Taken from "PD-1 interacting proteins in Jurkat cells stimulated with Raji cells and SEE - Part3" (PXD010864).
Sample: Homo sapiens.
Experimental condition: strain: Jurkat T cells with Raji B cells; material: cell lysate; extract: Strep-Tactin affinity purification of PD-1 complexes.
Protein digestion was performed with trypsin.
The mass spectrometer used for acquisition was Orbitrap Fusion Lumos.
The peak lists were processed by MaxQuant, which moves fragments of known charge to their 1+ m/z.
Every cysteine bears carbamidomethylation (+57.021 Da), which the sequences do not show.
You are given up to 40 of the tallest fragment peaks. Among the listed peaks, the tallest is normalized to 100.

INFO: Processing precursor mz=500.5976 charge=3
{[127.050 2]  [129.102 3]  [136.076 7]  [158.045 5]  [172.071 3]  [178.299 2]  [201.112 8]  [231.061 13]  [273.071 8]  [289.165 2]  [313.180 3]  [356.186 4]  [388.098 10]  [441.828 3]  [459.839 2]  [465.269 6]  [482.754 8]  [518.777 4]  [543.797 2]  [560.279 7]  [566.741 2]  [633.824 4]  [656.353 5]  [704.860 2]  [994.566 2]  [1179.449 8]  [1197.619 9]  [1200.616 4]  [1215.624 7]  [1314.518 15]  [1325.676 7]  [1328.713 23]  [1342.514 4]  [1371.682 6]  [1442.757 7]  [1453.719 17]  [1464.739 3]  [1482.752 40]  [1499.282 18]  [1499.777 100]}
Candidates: no reliable match
Neutral mass: 1498.771 Da